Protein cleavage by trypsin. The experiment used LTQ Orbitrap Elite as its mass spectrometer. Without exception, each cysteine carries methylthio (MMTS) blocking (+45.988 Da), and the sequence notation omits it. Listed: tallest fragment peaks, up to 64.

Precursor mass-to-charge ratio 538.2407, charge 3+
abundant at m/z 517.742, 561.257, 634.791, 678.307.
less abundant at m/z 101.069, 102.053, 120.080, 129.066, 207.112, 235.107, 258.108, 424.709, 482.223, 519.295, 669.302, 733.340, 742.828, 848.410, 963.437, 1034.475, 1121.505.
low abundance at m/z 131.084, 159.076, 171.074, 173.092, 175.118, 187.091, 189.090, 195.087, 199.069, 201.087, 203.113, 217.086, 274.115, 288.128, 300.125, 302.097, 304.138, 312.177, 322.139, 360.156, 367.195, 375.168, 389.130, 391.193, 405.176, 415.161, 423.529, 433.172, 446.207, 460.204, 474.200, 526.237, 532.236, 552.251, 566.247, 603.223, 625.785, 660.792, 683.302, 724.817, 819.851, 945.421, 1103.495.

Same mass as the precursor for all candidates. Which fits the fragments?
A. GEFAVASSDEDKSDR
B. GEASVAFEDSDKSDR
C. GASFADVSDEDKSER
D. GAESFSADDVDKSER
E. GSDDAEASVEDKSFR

Option D. b and y ions with a match: 4 for A, 5 for B, 6 for C, 16 for D and 2 for E.

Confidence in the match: very strong
Fragment matches: y10++ = 561.257, y12++ = 678.307, y11++ = 634.791, y9++ = 517.742, b2 = 129.066, a2 = 101.069, internal SF-CO = 207.112, y13++ = 742.828, F immonium = 120.080, y8 = 963.437, y10 = 1121.505, y8++ = 482.223, E immonium = 102.053, y9 = 1034.475, internal SF = 235.107, y7 = 848.410, b3 = 258.108, y12-H2O++ = 669.302, y7++ = 424.709, y3 = 391.193, p-H2O+++ = 532.236, y10-H2O++ = 552.251, y1 = 175.118, y11-H2O++ = 625.785, internal SADD = 389.130, y6++ = 367.195, internal SA = 159.076, internal SFS = 322.139, internal AE = 201.087, internal AE-CO = 173.092, y8-H2O = 945.421, y10-H2O = 1103.495, b5-H2O = 474.200, internal ADD = 302.097, internal DKSE = 460.204